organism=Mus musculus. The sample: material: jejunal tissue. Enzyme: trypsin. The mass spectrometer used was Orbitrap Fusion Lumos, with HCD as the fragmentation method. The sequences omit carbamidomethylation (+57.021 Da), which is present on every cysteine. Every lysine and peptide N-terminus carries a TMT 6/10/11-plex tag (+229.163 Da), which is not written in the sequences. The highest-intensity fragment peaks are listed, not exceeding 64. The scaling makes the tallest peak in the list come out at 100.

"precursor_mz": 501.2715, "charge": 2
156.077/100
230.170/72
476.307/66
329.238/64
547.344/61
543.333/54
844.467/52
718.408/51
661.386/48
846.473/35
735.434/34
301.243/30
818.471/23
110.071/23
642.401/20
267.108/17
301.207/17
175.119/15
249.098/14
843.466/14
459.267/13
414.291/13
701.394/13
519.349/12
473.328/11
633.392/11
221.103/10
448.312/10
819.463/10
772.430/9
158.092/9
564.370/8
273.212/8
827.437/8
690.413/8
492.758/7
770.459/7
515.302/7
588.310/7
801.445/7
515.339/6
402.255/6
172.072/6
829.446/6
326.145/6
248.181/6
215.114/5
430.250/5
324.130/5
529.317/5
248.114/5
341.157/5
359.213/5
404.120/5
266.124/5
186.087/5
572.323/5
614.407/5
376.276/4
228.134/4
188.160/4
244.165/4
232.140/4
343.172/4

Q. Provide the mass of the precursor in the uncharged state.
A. Subtract 1.00728 from the m/z and multiply the result by 2: 1000.528 Da.

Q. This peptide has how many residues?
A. 7 residues.

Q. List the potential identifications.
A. VFANGQH
Probability correct: 95%

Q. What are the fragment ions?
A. 110.071 imm(H), 156.077 y_1, 158.092 int AN-CO, 172.072 int NG, 186.087 int AN, 230.170 whole tag, 266.124 y_2-H2O, 267.108 y_2-NH3, 301.243 a_1, 324.130 y_3-NH3, 329.238 b_1, 341.157 y_3, 448.312 a_2, 476.307 b_2, 492.758 precursor-NH3²⁺, 519.349 a_3, 547.344 b_3, 633.392 a_4, 661.386 b_4, 690.413 a_5, 718.408 b_5, 818.471 a_6, 829.446 b_6-NH3, 846.473 b_6